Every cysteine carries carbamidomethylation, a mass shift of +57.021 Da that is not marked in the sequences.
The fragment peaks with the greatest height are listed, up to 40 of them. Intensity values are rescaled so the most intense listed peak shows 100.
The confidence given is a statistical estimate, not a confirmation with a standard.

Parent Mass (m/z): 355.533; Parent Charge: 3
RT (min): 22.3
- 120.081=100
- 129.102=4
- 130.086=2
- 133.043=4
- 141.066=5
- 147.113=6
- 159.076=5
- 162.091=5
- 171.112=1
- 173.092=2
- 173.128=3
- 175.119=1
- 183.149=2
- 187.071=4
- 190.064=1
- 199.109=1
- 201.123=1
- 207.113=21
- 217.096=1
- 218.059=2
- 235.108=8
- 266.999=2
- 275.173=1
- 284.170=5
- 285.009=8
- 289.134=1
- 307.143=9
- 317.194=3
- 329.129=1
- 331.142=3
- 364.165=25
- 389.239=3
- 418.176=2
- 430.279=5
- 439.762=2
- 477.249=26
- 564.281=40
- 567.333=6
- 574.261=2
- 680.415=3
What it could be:
1. GETPLHLAAR, 0.90
Chemical formula: C46H77N15O14; Calculated mass: 1063.5774 Da; Bond coverage: 7 of 9; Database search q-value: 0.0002; Measured neutral mass: 1063.577 Da; Residues the ladder does not order: G1-E2
Peak annotations: 159.076 (a2), 175.119 (y1), 187.071 (b2), 284.170 (y5++), 317.194 (y3), 389.239 (y7++), 430.279 (y4), 439.762 (y8++), 567.333 (y5), 680.415 (y6)

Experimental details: The peptides come from proteins digested with trypsin. Run on Q Exactive HF.